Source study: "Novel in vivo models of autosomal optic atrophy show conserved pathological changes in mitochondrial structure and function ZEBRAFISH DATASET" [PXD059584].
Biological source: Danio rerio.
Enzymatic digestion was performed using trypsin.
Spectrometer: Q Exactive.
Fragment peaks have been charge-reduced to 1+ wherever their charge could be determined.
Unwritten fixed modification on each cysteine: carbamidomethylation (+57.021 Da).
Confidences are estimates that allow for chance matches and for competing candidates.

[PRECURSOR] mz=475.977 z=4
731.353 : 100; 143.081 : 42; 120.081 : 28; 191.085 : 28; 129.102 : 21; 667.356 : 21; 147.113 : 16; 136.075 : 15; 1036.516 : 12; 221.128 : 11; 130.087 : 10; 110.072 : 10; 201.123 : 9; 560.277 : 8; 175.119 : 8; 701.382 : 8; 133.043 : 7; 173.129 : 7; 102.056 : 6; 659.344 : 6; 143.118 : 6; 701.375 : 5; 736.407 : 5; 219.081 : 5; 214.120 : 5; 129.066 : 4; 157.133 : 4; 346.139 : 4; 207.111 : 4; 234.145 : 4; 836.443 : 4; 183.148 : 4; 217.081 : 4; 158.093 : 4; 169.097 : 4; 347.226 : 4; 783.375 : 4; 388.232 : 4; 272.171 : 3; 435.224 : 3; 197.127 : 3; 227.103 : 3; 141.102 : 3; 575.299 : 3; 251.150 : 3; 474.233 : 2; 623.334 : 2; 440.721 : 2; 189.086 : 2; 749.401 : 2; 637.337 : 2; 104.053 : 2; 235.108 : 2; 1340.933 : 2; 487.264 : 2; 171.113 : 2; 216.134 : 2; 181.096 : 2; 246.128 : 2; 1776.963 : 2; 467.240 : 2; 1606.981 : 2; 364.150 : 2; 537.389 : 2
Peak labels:
* 147.113 = y1
* 234.145 = y2
* 347.226 = y3
* 749.401 = y6
* 836.443 = y7
* 1036.516 = y9
* 575.299 = y10^2+
* 235.108 = b2
* 364.150 = b3
* 129.102 = y1-H2O
* 130.087 = y1-NH3
* 216.134 = y2-H2O
* 474.233 = y8-H2O^2+
* 346.139 = b3-H2O
* 207.111 = a2
* 102.056 = imm E
* 110.072 = imm H
* 120.081 = imm F
* 133.043 = imm C(cam)
Match: FSEVECLAESHQHLSK (confidence 0.99)
Modifications: only the fixed ones; Calculated mass: 1899.8785 Da; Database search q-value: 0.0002; Precursor neutral mass: 1899.879 Da